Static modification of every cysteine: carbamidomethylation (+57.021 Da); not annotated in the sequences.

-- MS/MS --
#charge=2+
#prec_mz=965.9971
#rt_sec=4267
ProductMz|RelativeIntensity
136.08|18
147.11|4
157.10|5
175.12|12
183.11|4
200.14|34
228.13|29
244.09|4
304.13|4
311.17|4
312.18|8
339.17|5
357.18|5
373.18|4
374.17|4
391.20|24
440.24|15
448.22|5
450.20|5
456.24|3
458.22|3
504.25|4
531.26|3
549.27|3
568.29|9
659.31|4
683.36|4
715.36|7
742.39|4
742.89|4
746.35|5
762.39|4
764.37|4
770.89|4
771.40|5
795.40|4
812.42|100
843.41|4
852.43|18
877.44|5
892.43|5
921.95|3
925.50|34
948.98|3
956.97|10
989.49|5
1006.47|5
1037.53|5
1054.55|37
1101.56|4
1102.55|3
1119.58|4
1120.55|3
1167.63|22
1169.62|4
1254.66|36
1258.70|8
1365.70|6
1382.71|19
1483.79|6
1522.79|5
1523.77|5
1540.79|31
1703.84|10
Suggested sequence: NLYGTQSLELPFQGAHR
How sure: 0.99
PTMs: none
Chemical formula: C86H131N25O26
Theoretical neutral mass: 1929.9697 Da
Matched intensity: 86%
Backbone bonds with an ion: 14 of 16
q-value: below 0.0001
Protein: Myelin-associated glycoprotein (Mag, P20917)
Location: 492-508
Residues the ladder does not order: N1-L2, G14-A15
Explained peaks: 175.12 y1+, 312.18 y2+, 440.24 y4+, 568.29 y5+, 715.36 y6+, 812.42 y7+, 925.50 y8+, 1054.55 y9+, 1167.63 y10+, 1254.66 y11+, 1382.71 y12+, 1483.79 y13+, 742.39 y13++, 1540.79 y14+, 770.89 y14++, 1703.84 y15+, 852.43 y15++, 228.13 b2+, 391.20 b3+, 448.22 b4+, 549.27 b5+, 877.44 b8+, 1119.58 b10+, 795.40 y7-NH3+, 1037.53 y9-NH3+, 1365.70 y12-NH3+, 683.36 y12-NH3++, 1522.79 y14-H2O+, 1523.77 y14-NH3+, 762.39 y14-NH3++, 843.41 y15-H2O++, 373.18 b3-H2O+, 374.17 b3-NH3+, 531.26 b5-H2O+, 659.31 b6-H2O+, 746.35 b7-H2O+, 1101.56 b10-H2O+, 1102.55 b10-NH3+, 200.14 a2+, 450.20 int YGTQ, 458.22 int QSLE, 136.08 Imm-Y, 742.89 y13++ 13C, 771.40 y14++ 13C

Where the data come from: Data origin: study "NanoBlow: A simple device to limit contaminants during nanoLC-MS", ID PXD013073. The biological source of the sample is Mus musculus. Peptides were generated by digestion with trypsin. Mass spectrometer: Q Exactive. Fragmentation method: HCD.